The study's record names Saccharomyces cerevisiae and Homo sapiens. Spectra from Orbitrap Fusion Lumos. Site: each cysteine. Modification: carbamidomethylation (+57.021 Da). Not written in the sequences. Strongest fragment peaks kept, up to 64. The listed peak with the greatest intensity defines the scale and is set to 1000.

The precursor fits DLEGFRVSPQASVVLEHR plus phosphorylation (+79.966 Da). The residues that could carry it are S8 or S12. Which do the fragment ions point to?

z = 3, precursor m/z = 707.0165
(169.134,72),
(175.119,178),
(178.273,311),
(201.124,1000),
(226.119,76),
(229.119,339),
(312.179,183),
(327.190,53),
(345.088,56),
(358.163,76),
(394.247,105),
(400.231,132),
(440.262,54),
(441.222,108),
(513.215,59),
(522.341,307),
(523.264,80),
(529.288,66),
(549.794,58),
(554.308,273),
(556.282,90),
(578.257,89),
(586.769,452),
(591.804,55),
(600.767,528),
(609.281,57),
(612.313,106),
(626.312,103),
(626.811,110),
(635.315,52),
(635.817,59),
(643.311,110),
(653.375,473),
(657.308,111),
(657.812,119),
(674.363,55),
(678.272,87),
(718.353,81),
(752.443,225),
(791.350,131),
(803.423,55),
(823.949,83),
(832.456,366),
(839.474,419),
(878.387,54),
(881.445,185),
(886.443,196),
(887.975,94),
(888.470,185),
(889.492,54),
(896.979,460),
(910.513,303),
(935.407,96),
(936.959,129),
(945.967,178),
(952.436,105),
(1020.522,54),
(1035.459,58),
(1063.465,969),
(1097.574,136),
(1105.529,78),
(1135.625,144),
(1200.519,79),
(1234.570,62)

The modification resides on S8; written in full, DLEGFRVS(+79.97)PQASVVLEHR. The evidence from y7 at 839.474, y8 at 910.513 and y10 at 1135.625 fits S8 and not S12.

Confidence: confident, 99%
Fragment matches: y1 = 175.119 | y2 = 312.179 | y3 = 441.222 | y4 = 554.308 | y5 = 653.375 | y5²⁺ = 327.190 | y6 = 752.443 | y7 = 839.474 | y8 = 910.513 | y10 = 1135.625 | y15²⁺ = 881.445 | y16²⁺ = 945.967 | b2 = 229.119 | b3 = 358.163 | b6 = 718.353 | y15-H3PO4²⁺ = 832.456 | y16-H3PO4²⁺ = 896.979 | y16-H2O²⁺ = 936.959 | b8-H3PO4 = 886.443 | b9-H2O = 1063.465 | b10-H3PO4²⁺ = 556.282 | b11-H3PO4²⁺ = 591.804 | b12-H3PO4²⁺ = 635.315 | a2 = 201.124 | prec-H3PO4³⁺ = 674.363 | PQ internal = 226.119 | b12-H3PO4²⁺+i = 635.817